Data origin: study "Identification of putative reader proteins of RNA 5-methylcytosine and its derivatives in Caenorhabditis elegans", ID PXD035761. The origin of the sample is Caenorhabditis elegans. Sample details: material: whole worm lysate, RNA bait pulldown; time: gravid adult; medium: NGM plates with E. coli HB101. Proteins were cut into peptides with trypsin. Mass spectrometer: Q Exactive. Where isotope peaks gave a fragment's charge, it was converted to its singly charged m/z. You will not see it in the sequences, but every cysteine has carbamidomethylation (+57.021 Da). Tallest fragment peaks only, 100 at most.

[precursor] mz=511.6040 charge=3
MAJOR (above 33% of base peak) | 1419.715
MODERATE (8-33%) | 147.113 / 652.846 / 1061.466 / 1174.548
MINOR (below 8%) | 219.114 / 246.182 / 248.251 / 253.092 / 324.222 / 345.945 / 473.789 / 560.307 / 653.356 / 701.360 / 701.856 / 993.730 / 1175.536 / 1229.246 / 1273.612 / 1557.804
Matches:
  IN(deam)GETELREMLVK: low
Neutral mass: 1531.790 Da
Ion assignments:
1419.715 → y(12)
147.113 → y(1)
652.846 → y(11)++
1174.548 → b(10)
246.182 → y(2)
701.360 → y(12)-H2O++